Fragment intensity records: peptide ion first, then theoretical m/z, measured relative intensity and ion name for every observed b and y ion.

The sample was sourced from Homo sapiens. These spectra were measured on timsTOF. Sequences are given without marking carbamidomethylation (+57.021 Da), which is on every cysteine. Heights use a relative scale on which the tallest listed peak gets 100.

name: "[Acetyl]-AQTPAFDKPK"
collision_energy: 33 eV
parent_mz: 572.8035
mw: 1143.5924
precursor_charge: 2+
ms2:
- {mz: 242.114, intensity: 54, assignment: "b2+"}
- {mz: 244.166, intensity: 40, assignment: "y2+"}
- {mz: 343.161, intensity: 28, assignment: "b3+"}
- {mz: 372.261, intensity: 67, assignment: "y3+"}
- {mz: 487.287, intensity: 36, assignment: "y4+"}
- {mz: 634.356, intensity: 44, assignment: "y5+"}
- {mz: 705.393, intensity: 51, assignment: "y6+"}
- {mz: 802.446, intensity: 100, assignment: "y7+"}
- {mz: 903.493, intensity: 30, assignment: "y8+"}
- {mz: 1031.552, intensity: 43, assignment: "y9+"}

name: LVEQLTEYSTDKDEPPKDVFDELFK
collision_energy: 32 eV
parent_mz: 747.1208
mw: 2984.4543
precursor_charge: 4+
ms2:
- {mz: 213.160, intensity: 47, assignment: "b2+"}
- {mz: 294.181, intensity: 40, assignment: "y2+"}
- {mz: 536.308, intensity: 38, assignment: "y4+"}
- {mz: 583.345, intensity: 48, assignment: "b5+"}
- {mz: 651.335, intensity: 52, assignment: "y5+"}
- {mz: 684.393, intensity: 27, assignment: "b6+"}
- {mz: 732.374, intensity: 74, assignment: "y12++"}
- {mz: 798.403, intensity: 39, assignment: "y6+"}
- {mz: 961.973, intensity: 48, assignment: "y16++"}
- {mz: 1005.489, intensity: 52, assignment: "y17++"}
- {mz: 1012.499, intensity: 33, assignment: "y8+"}
- {mz: 1087.020, intensity: 100, assignment: "y18++"}
- {mz: 1140.594, intensity: 36, assignment: "y9+"}
- {mz: 1202.066, intensity: 42, assignment: "y20++"}
- {mz: 1334.699, intensity: 48, assignment: "y11+"}

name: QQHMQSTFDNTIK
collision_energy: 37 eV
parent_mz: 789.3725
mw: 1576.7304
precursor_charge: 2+
ms2:
- {mz: 394.183, intensity: 57, assignment: "b3+"}
- {mz: 475.287, intensity: 100, assignment: "y4+"}
- {mz: 653.282, intensity: 80, assignment: "b5+"}
- {mz: 925.463, intensity: 73, assignment: "y8+"}
- {mz: 1053.521, intensity: 70, assignment: "y9+"}
- {mz: 1103.458, intensity: 49, assignment: "b9+"}
- {mz: 1184.562, intensity: 22, assignment: "y10+"}
- {mz: 1217.500, intensity: 56, assignment: "b10+"}
- {mz: 1321.620, intensity: 37, assignment: "y11+"}

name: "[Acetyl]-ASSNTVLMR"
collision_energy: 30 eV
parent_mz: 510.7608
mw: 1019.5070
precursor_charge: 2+
ms2:
- {mz: 306.159, intensity: 18, assignment: "y2+"}
- {mz: 402.162, intensity: 19, assignment: "b4+"}
- {mz: 419.243, intensity: 48, assignment: "y3+"}
- {mz: 503.210, intensity: 48, assignment: "b5+"}
- {mz: 518.312, intensity: 72, assignment: "y4+"}
- {mz: 602.278, intensity: 15, assignment: "b6+"}
- {mz: 619.360, intensity: 69, assignment: "y5+"}
- {mz: 733.403, intensity: 100, assignment: "y6+"}
- {mz: 820.435, intensity: 36, assignment: "y7+"}
- {mz: 846.403, intensity: 22, assignment: "b8+"}
- {mz: 907.467, intensity: 27, assignment: "y8+"}

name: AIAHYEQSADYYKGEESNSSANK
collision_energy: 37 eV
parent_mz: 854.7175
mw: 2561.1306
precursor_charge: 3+
ms2:
- {mz: 393.224, intensity: 62, assignment: "b4+"}
- {mz: 418.691, intensity: 23, assignment: "y8++"}
- {mz: 419.225, intensity: 100, assignment: "y4+"}
- {mz: 556.288, intensity: 39, assignment: "b5+"}
- {mz: 575.770, intensity: 67, assignment: "y11++"}
- {mz: 625.278, intensity: 96, assignment: "b11++"}
- {mz: 657.302, intensity: 45, assignment: "y12++"}
- {mz: 685.330, intensity: 35, assignment: "b6+"}
- {mz: 706.810, intensity: 83, assignment: "b12++"}
- {mz: 707.332, intensity: 43, assignment: "y7+"}
- {mz: 796.347, intensity: 56, assignment: "y14++"}
- {mz: 799.368, intensity: 43, assignment: "b14++"}
- {mz: 831.866, intensity: 97, assignment: "y15++"}
- {mz: 836.374, intensity: 41, assignment: "y8+"}
- {mz: 863.889, intensity: 98, assignment: "b15++"}
- {mz: 928.410, intensity: 83, assignment: "b16++"}
- {mz: 939.411, intensity: 59, assignment: "y17++"}
- {mz: 1022.438, intensity: 50, assignment: "y10+"}
- {mz: 1085.464, intensity: 54, assignment: "y19++"}
- {mz: 1086.485, intensity: 56, assignment: "b10+"}
- {mz: 1150.533, intensity: 50, assignment: "y11+"}
- {mz: 1153.993, intensity: 93, assignment: "y20++"}
- {mz: 1189.512, intensity: 60, assignment: "y21++"}
- {mz: 1249.548, intensity: 54, assignment: "b11+"}
- {mz: 1412.612, intensity: 32, assignment: "b12+"}

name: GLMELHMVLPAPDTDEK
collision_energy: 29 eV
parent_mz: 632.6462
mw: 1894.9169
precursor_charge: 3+
ms2:
- {mz: 276.155, intensity: 75, assignment: "y2+"}
- {mz: 352.659, intensity: 65, assignment: "y6++"}
- {mz: 388.177, intensity: 91, assignment: "y7++"}
- {mz: 406.693, intensity: 74, assignment: "b7++"}
- {mz: 431.196, intensity: 75, assignment: "b4+"}
- {mz: 436.703, intensity: 83, assignment: "y8++"}
- {mz: 492.230, intensity: 38, assignment: "y4+"}
- {mz: 493.245, intensity: 58, assignment: "y9++"}
- {mz: 512.770, intensity: 84, assignment: "b9++"}
- {mz: 561.296, intensity: 82, assignment: "b10++"}
- {mz: 607.257, intensity: 53, assignment: "y5+"}
- {mz: 676.829, intensity: 59, assignment: "y12++"}
- {mz: 681.339, intensity: 89, assignment: "b6+"}
- {mz: 704.310, intensity: 100, assignment: "y6+"}
- {mz: 775.347, intensity: 48, assignment: "y7+"}
- {mz: 797.893, intensity: 45, assignment: "y14++"}
- {mz: 812.379, intensity: 14, assignment: "b7+"}
- {mz: 863.413, intensity: 72, assignment: "y15++"}
- {mz: 872.400, intensity: 91, assignment: "y8+"}
- {mz: 911.448, intensity: 55, assignment: "b8+"}
- {mz: 985.484, intensity: 18, assignment: "y9+"}
- {mz: 1024.532, intensity: 41, assignment: "b9+"}
- {mz: 1192.622, intensity: 19, assignment: "b11+"}
- {mz: 1215.593, intensity: 26, assignment: "y11+"}

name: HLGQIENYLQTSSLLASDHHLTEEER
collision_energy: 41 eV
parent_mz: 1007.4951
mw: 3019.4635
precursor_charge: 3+
ms2:
- {mz: 457.222, intensity: 75, assignment: "y7++"}
- {mz: 649.330, intensity: 98, assignment: "b11++"}
- {mz: 736.362, intensity: 30, assignment: "b13++"}
- {mz: 775.384, intensity: 100, assignment: "y13++"}
- {mz: 776.378, intensity: 35, assignment: "y6+"}
- {mz: 1068.547, intensity: 55, assignment: "b9+"}
- {mz: 1471.718, intensity: 22, assignment: "b13+"}
- {mz: 1549.760, intensity: 30, assignment: "y13+"}

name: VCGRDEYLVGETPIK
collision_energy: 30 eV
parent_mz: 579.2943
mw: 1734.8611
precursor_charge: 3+
ms2:
- {mz: 357.250, intensity: 53, assignment: "y3+"}
- {mz: 372.219, intensity: 86, assignment: "y7++"}
- {mz: 458.297, intensity: 60, assignment: "y4+"}
- {mz: 497.227, intensity: 97, assignment: "b8++"}
- {mz: 575.271, intensity: 100, assignment: "b10++"}
- {mz: 587.340, intensity: 57, assignment: "y5+"}
- {mz: 644.361, intensity: 45, assignment: "y6+"}
- {mz: 710.378, intensity: 42, assignment: "y12++"}
- {mz: 717.298, intensity: 99, assignment: "b6+"}
- {mz: 738.888, intensity: 84, assignment: "y13++"}
- {mz: 743.430, intensity: 47, assignment: "y7+"}
- {mz: 818.904, intensity: 88, assignment: "y14++"}
- {mz: 880.362, intensity: 23, assignment: "b7+"}
- {mz: 993.446, intensity: 19, assignment: "b8+"}

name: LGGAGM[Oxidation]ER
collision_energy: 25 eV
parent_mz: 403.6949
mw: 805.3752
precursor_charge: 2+
ms2:
- {mz: 228.134, intensity: 58, assignment: "b3+"}
- {mz: 451.197, intensity: 18, assignment: "y3+"}
- {mz: 508.218, intensity: 52, assignment: "y4+"}
- {mz: 579.255, intensity: 22, assignment: "y5+"}
- {mz: 632.271, intensity: 50, assignment: "b7+"}
- {mz: 636.277, intensity: 49, assignment: "y6+"}
- {mz: 693.298, intensity: 100, assignment: "y7+"}

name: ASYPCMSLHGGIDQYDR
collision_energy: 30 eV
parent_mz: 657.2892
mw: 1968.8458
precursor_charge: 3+
ms2:
- {mz: 322.140, intensity: 51, assignment: "b3+"}
- {mz: 419.193, intensity: 34, assignment: "b4+"}
- {mz: 453.209, intensity: 40, assignment: "y3+"}
- {mz: 530.744, intensity: 37, assignment: "y9++"}
- {mz: 581.268, intensity: 51, assignment: "y4+"}
- {mz: 630.802, intensity: 27, assignment: "y11++"}
- {mz: 696.295, intensity: 15, assignment: "y5+"}
- {mz: 696.322, intensity: 26, assignment: "y12++"}
- {mz: 776.338, intensity: 37, assignment: "y13++"}
- {mz: 809.379, intensity: 26, assignment: "y6+"}
- {mz: 824.864, intensity: 100, assignment: "y14++"}
- {mz: 866.400, intensity: 36, assignment: "y7+"}
- {mz: 906.396, intensity: 29, assignment: "y15++"}
- {mz: 923.422, intensity: 42, assignment: "y8+"}
- {mz: 949.912, intensity: 36, assignment: "y16++"}
- {mz: 1060.481, intensity: 37, assignment: "y9+"}
- {mz: 1260.597, intensity: 24, assignment: "y11+"}
- {mz: 1391.637, intensity: 21, assignment: "y12+"}

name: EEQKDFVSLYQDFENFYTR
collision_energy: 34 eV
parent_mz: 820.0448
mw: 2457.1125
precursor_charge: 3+
ms2:
- {mz: 387.151, intensity: 19, assignment: "b3+"}
- {mz: 439.230, intensity: 23, assignment: "y3+"}
- {mz: 482.225, intensity: 61, assignment: "b8++"}
- {mz: 488.730, intensity: 34, assignment: "y7++"}
- {mz: 586.298, intensity: 34, assignment: "y4+"}
- {mz: 610.273, intensity: 45, assignment: "y9++"}
- {mz: 620.298, intensity: 54, assignment: "b10++"}
- {mz: 630.273, intensity: 30, assignment: "b5+"}
- {mz: 684.328, intensity: 43, assignment: "b11++"}
- {mz: 691.804, intensity: 50, assignment: "y10++"}
- {mz: 700.341, intensity: 16, assignment: "y5+"}
- {mz: 741.841, intensity: 78, assignment: "b12++"}
- {mz: 748.346, intensity: 44, assignment: "y11++"}
- {mz: 777.341, intensity: 32, assignment: "b6+"}
- {mz: 791.862, intensity: 63, assignment: "y12++"}
- {mz: 815.375, intensity: 34, assignment: "b13++"}
- {mz: 829.384, intensity: 78, assignment: "y6+"}
- {mz: 876.410, intensity: 100, assignment: "b7+"}
- {mz: 936.918, intensity: 26, assignment: "b15++"}
- {mz: 963.442, intensity: 35, assignment: "b8+"}
- {mz: 976.452, intensity: 36, assignment: "y7+"}
- {mz: 1010.452, intensity: 44, assignment: "b16++"}
- {mz: 1036.492, intensity: 62, assignment: "y16++"}
- {mz: 1076.526, intensity: 38, assignment: "b9+"}
- {mz: 1091.479, intensity: 42, assignment: "y8+"}
- {mz: 1091.984, intensity: 34, assignment: "b17++"}
- {mz: 1100.521, intensity: 32, assignment: "y17++"}
- {mz: 1219.538, intensity: 93, assignment: "y9+"}
- {mz: 1239.589, intensity: 33, assignment: "b10+"}
- {mz: 1367.648, intensity: 48, assignment: "b11+"}
- {mz: 1382.601, intensity: 26, assignment: "y10+"}
- {mz: 1482.675, intensity: 50, assignment: "b12+"}